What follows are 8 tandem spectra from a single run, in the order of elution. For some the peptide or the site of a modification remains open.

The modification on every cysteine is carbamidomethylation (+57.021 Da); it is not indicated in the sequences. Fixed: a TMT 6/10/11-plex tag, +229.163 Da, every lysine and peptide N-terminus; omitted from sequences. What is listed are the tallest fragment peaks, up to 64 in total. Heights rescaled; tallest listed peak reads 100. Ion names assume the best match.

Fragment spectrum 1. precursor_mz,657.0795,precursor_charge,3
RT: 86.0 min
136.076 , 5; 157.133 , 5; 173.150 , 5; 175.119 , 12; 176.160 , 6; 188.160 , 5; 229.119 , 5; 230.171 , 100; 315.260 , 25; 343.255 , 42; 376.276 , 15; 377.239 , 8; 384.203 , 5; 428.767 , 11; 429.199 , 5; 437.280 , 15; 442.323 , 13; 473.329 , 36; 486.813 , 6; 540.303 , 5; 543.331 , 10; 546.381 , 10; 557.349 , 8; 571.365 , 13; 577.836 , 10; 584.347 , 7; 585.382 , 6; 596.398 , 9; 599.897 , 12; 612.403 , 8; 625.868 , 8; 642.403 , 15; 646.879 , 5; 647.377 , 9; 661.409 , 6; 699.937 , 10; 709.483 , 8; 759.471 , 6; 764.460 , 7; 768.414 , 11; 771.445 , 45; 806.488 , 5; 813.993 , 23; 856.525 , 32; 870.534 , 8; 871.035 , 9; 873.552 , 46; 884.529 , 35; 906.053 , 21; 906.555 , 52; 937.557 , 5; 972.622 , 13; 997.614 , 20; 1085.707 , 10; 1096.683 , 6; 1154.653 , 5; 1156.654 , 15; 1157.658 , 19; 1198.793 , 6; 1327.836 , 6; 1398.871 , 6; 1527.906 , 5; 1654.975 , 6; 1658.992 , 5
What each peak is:
ion	m/z
y1 +K	376.276
y2 +P	473.329
y5 +PFR	873.552
y5^2+	437.280
y6 +V	972.622
y6^2+	486.813
y7 +L	1085.707
y8 +L	1198.793
y8^2+	599.897
y9 +E	1327.836
y10 +A	1398.871
y10^2+	699.937
y11 +E	1527.906
y11^2+	764.460
y12^2+ +V	813.993
b1 +I	343.255
b2 +V	442.323
b3 +E	571.365
b4 +A	642.403
b5 +E	771.445
b6 +L	884.529
b7 +L	997.614
b8 +V	1096.683
y3-17	612.403
y4-17	759.471
y5-17	856.525
y5-17^2+	428.767
a1	315.260
internal VE	229.119
internal VEAE	429.199
intact tag	230.171
Proposed peptide: IVEAELLVPFRPK, high, 99%
Chemical formula: C88[13C]8H159N19[15N]2O22
Monoisotopic mass: 1968.2178 Da
Protein: Uncharacterized protein (Synpcc7942_2002, Q31LN7)
Protein's organism: Synechococcus elongatus

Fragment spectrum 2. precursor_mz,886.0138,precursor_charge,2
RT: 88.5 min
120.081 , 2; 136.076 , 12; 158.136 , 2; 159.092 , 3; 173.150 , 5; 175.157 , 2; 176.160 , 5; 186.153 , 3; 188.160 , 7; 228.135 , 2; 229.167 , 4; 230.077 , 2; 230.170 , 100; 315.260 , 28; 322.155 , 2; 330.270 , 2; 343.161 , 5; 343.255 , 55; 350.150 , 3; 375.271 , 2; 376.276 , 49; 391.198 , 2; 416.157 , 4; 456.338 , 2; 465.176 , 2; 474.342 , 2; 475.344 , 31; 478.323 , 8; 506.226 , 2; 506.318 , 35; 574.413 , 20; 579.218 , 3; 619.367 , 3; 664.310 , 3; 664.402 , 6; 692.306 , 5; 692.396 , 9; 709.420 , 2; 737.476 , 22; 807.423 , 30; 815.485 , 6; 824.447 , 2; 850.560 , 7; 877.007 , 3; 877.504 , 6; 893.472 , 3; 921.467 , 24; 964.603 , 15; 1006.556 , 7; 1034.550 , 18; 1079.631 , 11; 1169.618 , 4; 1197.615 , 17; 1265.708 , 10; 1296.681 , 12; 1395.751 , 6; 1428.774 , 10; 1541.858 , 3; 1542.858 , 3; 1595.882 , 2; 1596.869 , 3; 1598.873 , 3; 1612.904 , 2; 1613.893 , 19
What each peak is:
ion	m/z
y1 +K	376.276
y2 +V	475.344
y3 +V	574.413
y4 +Y	737.476
y5 +L	850.560
y6 +N	964.603
y7 +N(+0.98)	1079.631
y8 +W	1265.708
y9 +Y	1428.774
b1 +L	343.255
b2 +Y	506.318
b3 +W	692.396
b4 +N(+0.98)	807.423
b5 +N	921.467
b6 +L	1034.550
b7 +Y	1197.615
b8 +V	1296.681
b9 +V	1395.751
a1	315.260
a2	478.323
a3	664.402
a5	893.472
a6	1006.556
a7	1169.618
p-18^2+	877.007
p-17^2+	877.504
internal NL	228.135
internal N(+0.98)N	230.077
internal YW-28	322.155
internal N(+0.98)NL	343.161
internal YW	350.150
internal NLY	391.198
internal WN(+0.98)N	416.157
internal YWN(+0.98)	465.176
internal N(+0.98)NLY	506.226
internal YWN(+0.98)N	579.218
imm. Y	136.076
imm. W	159.092
intact tag	230.170
Proposed peptide: LYWN(+0.98)NLYVVK, high, 99%
Chemical formula: C81[13C]8H133N15[15N]2O20
Monoisotopic mass: 1770.0122 Da
Protein: Phycobiliprotein ApcE (apcE, P28035)
Protein's organism: Synechococcus sp.

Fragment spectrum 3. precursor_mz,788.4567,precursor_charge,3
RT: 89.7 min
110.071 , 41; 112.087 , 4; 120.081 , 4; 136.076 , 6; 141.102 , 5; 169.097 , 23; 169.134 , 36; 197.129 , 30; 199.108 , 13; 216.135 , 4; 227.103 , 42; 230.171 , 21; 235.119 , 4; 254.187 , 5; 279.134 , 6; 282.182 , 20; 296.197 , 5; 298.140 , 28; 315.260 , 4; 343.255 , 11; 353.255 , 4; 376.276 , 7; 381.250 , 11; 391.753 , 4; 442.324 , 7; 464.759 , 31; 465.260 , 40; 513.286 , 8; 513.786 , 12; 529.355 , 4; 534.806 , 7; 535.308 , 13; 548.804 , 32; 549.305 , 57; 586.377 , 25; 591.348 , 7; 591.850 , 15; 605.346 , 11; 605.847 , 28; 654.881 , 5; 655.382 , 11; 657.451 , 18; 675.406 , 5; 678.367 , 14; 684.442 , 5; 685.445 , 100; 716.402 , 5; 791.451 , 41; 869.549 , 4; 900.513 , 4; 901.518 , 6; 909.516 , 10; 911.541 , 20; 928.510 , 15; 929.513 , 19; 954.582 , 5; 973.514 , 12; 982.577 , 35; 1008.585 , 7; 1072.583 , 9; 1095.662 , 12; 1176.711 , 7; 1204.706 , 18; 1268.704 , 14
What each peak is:
ion	m/z
y9	973.514
y10 +V	1072.583
y12 +PV	1268.704
b1 +I	343.255
b2 +V	442.324
b3 +S	529.355
b4 +G	586.377
b5 +V	685.445
b7 +PE	911.541
b8 +A	982.577
b9 +I	1095.662
y9-64	909.516
y10-64	1008.585
y12-64	1204.706
a1	315.260
a5	657.451
a8	954.582
internal AIP	282.182
internal PVV	296.197
internal PEA	298.140
internal AIPV	381.250
imm. R-17	112.087
intact tag	230.171
Proposed peptide: IVSGVPEAIPVVGS(-18.01)AM(+15.99)VELLR, low, 40%; IVSGVPEAIPVVGSAM(+15.99)VE(-18.01)LLR, low, 40%
Localization is not certain.
Protein: Cytochrome b6 (petB, Q54711)
Protein's organism: Synechococcus elongatus

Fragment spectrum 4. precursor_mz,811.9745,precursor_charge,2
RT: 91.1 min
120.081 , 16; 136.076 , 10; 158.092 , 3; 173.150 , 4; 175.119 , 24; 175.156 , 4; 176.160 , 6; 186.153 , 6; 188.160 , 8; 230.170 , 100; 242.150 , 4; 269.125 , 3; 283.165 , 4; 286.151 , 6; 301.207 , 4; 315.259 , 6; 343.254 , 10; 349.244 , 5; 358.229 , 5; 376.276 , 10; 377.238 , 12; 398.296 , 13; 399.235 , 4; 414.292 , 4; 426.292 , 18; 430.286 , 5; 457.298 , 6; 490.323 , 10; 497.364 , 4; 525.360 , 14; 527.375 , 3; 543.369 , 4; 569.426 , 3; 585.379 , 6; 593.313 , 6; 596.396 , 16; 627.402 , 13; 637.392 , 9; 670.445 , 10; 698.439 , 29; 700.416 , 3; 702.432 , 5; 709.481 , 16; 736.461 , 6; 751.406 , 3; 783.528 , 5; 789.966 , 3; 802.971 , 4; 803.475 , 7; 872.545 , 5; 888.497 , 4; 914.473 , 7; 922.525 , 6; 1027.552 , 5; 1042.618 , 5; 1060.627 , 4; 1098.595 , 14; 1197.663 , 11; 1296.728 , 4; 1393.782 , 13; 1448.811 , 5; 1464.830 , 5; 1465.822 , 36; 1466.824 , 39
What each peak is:
ion	m/z
y1 +R	175.119
y6	751.406
y7 +Y	914.473
y8 +I	1027.552
y9 +A	1098.595
y10 +V	1197.663
y11 +V	1296.728
b2 +PV	426.292
b3 +V	525.360
b4 +A	596.396
b5 +I	709.481
b6 +Y	872.545
b8 +ST	1060.627
y1-17	158.092
y2-17	286.151
y3-17	399.235
b8-18	1042.618
a2	398.296
a3	497.364
p-18^2+	802.971
imm. F	120.081
imm. Y	136.076
intact tag	230.170
p-18^2+ isotope	803.475
Proposed peptide: PVVAIYSTFLQR, high, 99%
Chemical formula: C74[13C]4H124N17[15N]O19
Monoisotopic mass: 1621.9395 Da

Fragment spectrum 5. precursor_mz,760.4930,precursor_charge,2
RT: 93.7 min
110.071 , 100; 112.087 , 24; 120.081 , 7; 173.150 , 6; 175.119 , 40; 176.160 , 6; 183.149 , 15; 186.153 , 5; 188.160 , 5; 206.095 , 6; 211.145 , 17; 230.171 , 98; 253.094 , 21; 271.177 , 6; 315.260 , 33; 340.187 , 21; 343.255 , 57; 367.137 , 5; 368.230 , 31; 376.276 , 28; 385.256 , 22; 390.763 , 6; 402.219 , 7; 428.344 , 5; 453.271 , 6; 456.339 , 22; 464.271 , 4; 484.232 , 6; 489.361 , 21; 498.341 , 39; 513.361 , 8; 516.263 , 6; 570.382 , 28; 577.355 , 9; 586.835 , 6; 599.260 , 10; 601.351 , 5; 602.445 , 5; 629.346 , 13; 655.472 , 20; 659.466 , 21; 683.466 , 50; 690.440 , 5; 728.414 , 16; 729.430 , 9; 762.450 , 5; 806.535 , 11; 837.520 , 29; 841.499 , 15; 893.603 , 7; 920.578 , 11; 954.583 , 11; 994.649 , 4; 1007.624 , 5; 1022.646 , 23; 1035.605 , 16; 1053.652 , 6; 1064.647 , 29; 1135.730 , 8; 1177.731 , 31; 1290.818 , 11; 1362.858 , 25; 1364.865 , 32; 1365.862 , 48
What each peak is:
ion	m/z
y1 +R	175.119
y3 +PL	385.256
y4 +I	498.341
y7 +PLE	837.520
y9 +GI	1007.624
y10 +G	1064.647
y11 +L	1177.731
b1 +L	343.255
b2 +L	456.339
b3 +G	513.361
b4 +G	570.382
b5 +I	683.466
b7 +PL	893.603
b8 +E	1022.646
b9 +I	1135.730
y2-17	271.177
y3-17	368.230
a1	315.260
a2	428.344
a5	655.472
a8	994.649
internal PLE	340.187
internal IPLE	453.271
imm. R-17	112.087
intact tag	230.171
Proposed peptide: LLGGIPLEIPLR, high, 99%
Chemical formula: C69[13C]4H127N16[15N]O17
Monoisotopic mass: 1518.9700 Da
Protein: Iron-sulfur cluster carrier protein (Synpcc7942_1105, Q31P84)
Protein's organism: Synechococcus elongatus

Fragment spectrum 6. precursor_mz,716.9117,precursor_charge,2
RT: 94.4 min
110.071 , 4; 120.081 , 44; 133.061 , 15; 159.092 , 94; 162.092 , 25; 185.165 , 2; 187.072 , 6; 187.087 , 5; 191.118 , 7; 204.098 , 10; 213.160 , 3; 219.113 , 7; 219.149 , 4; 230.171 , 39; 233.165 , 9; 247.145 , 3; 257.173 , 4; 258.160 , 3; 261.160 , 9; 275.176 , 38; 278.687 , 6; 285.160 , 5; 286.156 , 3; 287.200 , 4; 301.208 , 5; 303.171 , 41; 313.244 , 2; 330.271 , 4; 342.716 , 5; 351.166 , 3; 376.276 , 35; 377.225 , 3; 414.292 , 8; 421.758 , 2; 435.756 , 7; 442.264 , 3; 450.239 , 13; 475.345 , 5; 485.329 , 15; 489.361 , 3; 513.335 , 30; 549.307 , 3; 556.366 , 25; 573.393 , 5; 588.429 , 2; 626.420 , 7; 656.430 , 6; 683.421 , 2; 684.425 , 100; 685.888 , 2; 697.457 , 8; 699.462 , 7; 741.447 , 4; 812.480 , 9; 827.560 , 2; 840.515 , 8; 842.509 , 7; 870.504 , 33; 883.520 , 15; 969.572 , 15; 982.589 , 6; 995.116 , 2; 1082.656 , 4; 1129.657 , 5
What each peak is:
ion	m/z
y1 +N	133.061
y2 +A	204.098
y3 +F	351.166
b1 +A	301.208
b2 +I	414.292
b3 +A	485.329
b4 +A	556.366
b5 +Q	684.425
b6 +W	870.504
b7 +V	969.572
b8 +L	1082.656
y2-17	187.072
a5	656.430
a6	842.509
internal VL-28	185.165
internal FA-28	191.118
internal VL	213.160
internal FA	219.113
internal LF-28	233.165
internal WV-28	258.160
internal LF	261.160
internal WV	286.156
imm. F	120.081
imm. W	159.092
intact tag	230.171
Proposed peptide: AIAAQWVLFAN, high, 99%
Chemical formula: C66[13C]4H106N15[15N]O16
Monoisotopic mass: 1431.8077 Da
Protein: Glutathione S-transferase (Synpcc7942_1256, Q31NT3)
Protein's organism: Synechococcus elongatus

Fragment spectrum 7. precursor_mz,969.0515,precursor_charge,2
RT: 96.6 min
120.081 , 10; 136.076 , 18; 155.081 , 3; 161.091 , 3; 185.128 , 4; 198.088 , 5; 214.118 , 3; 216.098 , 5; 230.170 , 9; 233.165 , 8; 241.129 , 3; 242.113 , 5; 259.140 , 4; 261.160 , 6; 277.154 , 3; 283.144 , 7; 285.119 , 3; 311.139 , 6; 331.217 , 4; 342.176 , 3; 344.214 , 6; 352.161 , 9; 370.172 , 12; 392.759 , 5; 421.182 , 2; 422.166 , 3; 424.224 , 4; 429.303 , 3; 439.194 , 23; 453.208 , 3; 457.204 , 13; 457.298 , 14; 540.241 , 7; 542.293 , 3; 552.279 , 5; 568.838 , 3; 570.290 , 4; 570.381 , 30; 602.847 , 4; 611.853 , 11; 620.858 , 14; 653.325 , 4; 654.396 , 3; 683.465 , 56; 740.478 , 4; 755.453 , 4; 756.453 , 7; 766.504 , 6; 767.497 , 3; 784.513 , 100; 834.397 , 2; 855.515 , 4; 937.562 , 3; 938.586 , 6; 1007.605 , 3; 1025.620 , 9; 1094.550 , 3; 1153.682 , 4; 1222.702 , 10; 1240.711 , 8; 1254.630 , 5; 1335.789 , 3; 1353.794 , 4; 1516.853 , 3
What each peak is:
ion	m/z
y2 +AA	161.091
y12	1254.630
b1 +N	344.214
b2 +I	457.298
b3 +L	570.381
b4 +I	683.465
b5 +T	784.513
b7 +PG	938.586
b8 +S	1025.620
b9 +Q	1153.682
b10 +S	1240.711
b11 +L	1353.794
b12 +Y	1516.853
b5-18	766.504
b8-18	1007.605
b10-18	1222.702
b11-18	1335.789
a2	429.303
internal PG	155.081
internal LA	185.128
internal SQ-18	198.088
internal SQ	216.098
internal FL-28	233.165
internal PGS	242.113
internal FL	261.160
internal LY	277.154
internal YF-28	283.144
internal YF	311.139
internal PGSQ	370.172
internal LYF	424.224
internal PGSQS	457.204
internal PGSQSL	570.290
imm. F	120.081
imm. Y	136.076
intact tag	230.170
b5-18 isotope	767.497
Proposed peptide: NILITPGSQSLYFLAA, high, 99%
Chemical formula: C88[13C]4H146N19[15N]O25
Monoisotopic mass: 1936.0873 Da
Protein: Aminotransferase (Synpcc7942_2258, Q31KY1)
Protein's organism: Synechococcus elongatus

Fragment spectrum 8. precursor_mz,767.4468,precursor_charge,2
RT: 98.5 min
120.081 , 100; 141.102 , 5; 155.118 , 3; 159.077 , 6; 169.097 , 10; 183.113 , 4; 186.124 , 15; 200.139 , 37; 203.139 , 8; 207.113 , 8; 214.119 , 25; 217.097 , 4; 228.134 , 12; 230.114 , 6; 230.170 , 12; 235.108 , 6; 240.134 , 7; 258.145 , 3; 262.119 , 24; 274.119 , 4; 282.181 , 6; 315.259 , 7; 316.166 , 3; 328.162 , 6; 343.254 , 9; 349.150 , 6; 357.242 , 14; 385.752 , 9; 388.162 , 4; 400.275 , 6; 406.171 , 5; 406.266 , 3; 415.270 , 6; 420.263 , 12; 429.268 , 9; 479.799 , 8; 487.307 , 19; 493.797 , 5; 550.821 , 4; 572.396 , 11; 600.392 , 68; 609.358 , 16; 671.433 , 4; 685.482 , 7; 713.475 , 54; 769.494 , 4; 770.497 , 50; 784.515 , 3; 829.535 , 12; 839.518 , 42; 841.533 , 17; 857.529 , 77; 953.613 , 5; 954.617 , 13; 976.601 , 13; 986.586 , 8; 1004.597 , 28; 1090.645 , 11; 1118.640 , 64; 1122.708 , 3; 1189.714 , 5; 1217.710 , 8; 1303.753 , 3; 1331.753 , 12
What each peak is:
ion	m/z
y2 +IA	203.139
b1 +I	343.254
b2 +G	400.275
b3 +S	487.307
b4 +L	600.392
b5 +L	713.475
b6 +G	770.497
b7 +S	857.529
b8 +F	1004.597
b9 +N	1118.640
b10 +V	1217.710
b11 +N	1331.753
b7-18	839.518
b8-18	986.586
a1	315.259
a4	572.396
a5	685.482
a7	829.535
a8	976.601
a9	1090.645
a10	1189.714
a11	1303.753
internal NV-28	186.124
internal NI-28	200.139
internal SF-28	207.113
internal NV	214.119
internal SF-18	217.097
internal NI	228.134
internal SF	235.108
internal GSL-18	240.134
internal GSL	258.145
internal FN	262.119
internal NVN	328.162
internal SFN	349.150
internal GSFN	406.171
imm. F	120.081
intact tag	230.170
Proposed peptide: IGSLLGSFNVNIA, high, 99%
Chemical formula: C67[13C]4H117N16[15N]O20
Monoisotopic mass: 1532.8765 Da
Protein: D-3-phosphoglycerate dehydrogenase (Synpcc7942_1501, Q31N38)
Protein's organism: Synechococcus elongatus

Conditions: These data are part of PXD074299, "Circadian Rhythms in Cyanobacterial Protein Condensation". Sample organism: Synechococcus elongatus PCC 7942 = FACHB-805. The study asks how the circadian clock controls glycogen metabolism in the cyanobacterium Synechococcus elongatus PCC 7942, focusing on rhythmic condensation of glycogen synthase GlgA. Cells collected at dawn and dusk were separated into insoluble pellet and soluble supernatant fractions, and their proteomes were compared by TMT-labelled quantitative proteomics. Recorded for this sample: strain: PCC 7942; time: dusk; extract: insoluble pellet fraction. Protein digestion was performed with trypsin. The measurements used Orbitrap Fusion Lumos as the mass spectrometer and HCD for fragmentation.